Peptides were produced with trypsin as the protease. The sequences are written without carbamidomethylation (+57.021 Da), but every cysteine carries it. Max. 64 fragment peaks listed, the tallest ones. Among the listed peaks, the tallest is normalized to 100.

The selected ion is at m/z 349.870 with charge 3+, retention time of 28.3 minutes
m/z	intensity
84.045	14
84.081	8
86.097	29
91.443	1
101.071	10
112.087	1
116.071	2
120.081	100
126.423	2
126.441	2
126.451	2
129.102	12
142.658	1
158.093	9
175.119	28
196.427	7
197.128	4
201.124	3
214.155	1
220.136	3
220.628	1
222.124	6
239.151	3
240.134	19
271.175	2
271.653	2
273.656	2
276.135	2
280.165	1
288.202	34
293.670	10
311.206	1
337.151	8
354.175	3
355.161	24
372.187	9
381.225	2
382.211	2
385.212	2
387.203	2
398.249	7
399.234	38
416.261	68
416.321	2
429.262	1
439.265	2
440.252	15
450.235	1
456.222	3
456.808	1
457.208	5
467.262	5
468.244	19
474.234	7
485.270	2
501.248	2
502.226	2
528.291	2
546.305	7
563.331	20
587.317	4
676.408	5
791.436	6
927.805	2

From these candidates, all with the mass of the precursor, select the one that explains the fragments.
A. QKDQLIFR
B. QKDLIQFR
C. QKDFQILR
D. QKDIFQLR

D: QKDIFQLR. b and y ions with a match: 4 for A, 6 for B, 5 for C and 8 for D.

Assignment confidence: 99%
Marked peaks:
- b2-H2O++, 120.081
- y3, 416.261
- y3-NH3, 399.234
- y2, 288.202
- imm L/I, 86.097
- y1, 175.119
- b3-NH3, 355.161
- y4, 563.331
- b4-NH3, 468.244
- b2-NH3, 240.134
- imm Q-NH3, 84.045
- a1, 101.071
- y1-NH3, 158.093
- b3, 372.187
- imm K-NH3, 84.081
- y3-H2O, 398.249
- y4-NH3, 546.305
- y6, 791.436
- b4-H2O, 467.262
- y5, 676.408
- b2-H2O, 239.151
- b3-H2O, 354.175
- FQ internal, 276.135
- b4, 485.270
- y4-NH3++, 273.656
- y2-NH3, 271.175
- imm R-NH3, 112.087